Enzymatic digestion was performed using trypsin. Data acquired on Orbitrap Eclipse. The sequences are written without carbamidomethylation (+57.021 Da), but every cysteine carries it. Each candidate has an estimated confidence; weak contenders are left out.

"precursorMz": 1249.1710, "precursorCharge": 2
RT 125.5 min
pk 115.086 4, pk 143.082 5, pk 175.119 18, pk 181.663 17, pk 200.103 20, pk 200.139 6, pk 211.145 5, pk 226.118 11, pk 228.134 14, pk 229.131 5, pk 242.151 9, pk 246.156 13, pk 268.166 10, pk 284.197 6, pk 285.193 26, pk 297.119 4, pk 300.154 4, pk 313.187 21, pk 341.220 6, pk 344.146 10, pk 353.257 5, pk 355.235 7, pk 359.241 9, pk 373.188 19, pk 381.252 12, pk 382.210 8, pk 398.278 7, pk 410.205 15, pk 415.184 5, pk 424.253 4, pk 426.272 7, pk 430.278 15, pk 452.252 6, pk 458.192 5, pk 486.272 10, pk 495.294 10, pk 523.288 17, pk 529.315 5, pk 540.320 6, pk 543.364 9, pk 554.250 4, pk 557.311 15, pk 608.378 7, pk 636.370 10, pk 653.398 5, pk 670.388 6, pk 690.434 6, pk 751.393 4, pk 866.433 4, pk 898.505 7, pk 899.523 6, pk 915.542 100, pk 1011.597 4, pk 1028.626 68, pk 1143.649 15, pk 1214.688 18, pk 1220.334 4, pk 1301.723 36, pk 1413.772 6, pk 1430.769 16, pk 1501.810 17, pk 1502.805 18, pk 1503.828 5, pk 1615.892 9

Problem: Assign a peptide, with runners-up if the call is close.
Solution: AAGLLNLDDLAESADIPQFLAIAR 99%

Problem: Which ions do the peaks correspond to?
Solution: 115.086 is a2, 143.082 is b2, 175.119 is y1, 200.103 is b3, 200.139 is int(LN-CO), 211.145 is int(IP), 226.118 is int(PQ), 228.134 is int(LN), 229.131 is y2-NH3, 242.151 is int(AGL), 246.156 is y2, 284.197 is int(GLL), 285.193 is a4, 300.154 is int(DLA), 313.187 is b4, 341.220 is int(LLN), 344.146 is int(LDD), 355.235 is int(AGLL), 359.241 is y3, 373.188 is int(PQF), 398.278 is a5, 415.184 is int(DDLA), 426.272 is b5, 430.278 is y4, 458.192 is int(NLDD), 486.272 is int(IPQF), 523.288 is b6-NH3, 540.320 is b6, 543.364 is y5, 557.311 is int(PQFLA), 636.370 is b7-NH3, 653.398 is b7, 690.434 is y6, 751.393 is y14++, 866.433 is b9-NH3, 898.505 is y8-NH3, 915.542 is y8, 1011.597 is y9-NH3, 1028.626 is y9, 1143.649 is y10, 1214.688 is y11, 1301.723 is y12, 1430.769 is y13, 1501.810 is y14, 1502.805 is y14 isotope

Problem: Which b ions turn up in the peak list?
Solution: b2, b3, b4, b5, b6 and b7.

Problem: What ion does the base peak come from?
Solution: Ion: y8. m/z: 915.542. Corresponds to the last 8 residues (PQFLAIAR), charge 1+.

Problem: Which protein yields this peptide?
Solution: Protein translocase subunit SecA 2 (secA2, P9WGP3), residues 86 to 109.

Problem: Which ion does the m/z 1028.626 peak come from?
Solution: Peak m/z 1028.626 -> y9: the last 9 residues (IPQFLAIAR), charge 1+.